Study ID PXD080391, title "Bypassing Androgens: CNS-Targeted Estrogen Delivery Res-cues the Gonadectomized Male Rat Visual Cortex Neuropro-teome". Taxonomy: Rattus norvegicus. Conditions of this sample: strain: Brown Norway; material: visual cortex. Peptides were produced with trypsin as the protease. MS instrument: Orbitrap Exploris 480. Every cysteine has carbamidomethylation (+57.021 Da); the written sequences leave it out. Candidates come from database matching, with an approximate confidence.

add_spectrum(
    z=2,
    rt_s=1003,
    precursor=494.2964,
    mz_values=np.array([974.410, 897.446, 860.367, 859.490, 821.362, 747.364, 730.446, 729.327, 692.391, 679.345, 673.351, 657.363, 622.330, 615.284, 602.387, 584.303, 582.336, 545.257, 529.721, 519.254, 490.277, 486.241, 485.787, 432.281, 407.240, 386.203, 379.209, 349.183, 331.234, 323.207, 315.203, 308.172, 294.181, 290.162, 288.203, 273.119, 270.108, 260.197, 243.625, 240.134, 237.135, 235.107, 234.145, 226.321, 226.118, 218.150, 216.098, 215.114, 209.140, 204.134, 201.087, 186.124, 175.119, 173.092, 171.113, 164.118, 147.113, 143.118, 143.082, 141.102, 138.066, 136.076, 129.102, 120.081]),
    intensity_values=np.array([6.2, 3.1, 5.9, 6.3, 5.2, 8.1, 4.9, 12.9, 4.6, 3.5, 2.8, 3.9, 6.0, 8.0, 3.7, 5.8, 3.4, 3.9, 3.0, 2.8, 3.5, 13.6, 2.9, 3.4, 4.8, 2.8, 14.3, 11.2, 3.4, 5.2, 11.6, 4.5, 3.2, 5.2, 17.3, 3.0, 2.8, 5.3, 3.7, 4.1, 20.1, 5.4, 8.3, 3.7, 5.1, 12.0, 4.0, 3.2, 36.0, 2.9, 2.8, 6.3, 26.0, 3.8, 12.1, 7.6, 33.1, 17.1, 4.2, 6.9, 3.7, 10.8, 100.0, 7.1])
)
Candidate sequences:
#1 KEQAVTLAK, probability 90%
Modifications: none
Formula: C43H78N12O14
Theoretical neutral mass: 986.5760 Da
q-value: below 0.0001
Measured neutral mass: 986.578 Da
Order not shown by the fragments: A4-V5
Identified fragments: 129.102 = y_1-H2O, 147.113 = y_1, 218.150 = y_2, 240.134 = b_2-H2O, 331.234 = y_3, 386.203 = b_3, 432.281 = y_4, 485.787 = prec-NH3^2+, 602.387 = y_6, 657.363 = b_6, 730.446 = y_7, 859.490 = y_8
Probably mixed in: HVAVTNMNEHSSR (3+, m/z 494.57): 175.119 = y_1, 237.135 = b_2, 308.172 = b_3, 349.183 = y_3, 407.240 = b_4, 486.241 = y_4, 615.284 = y_5, 622.330 = b_6, 729.327 = y_6, 860.367 = y_7, 974.410 = y_8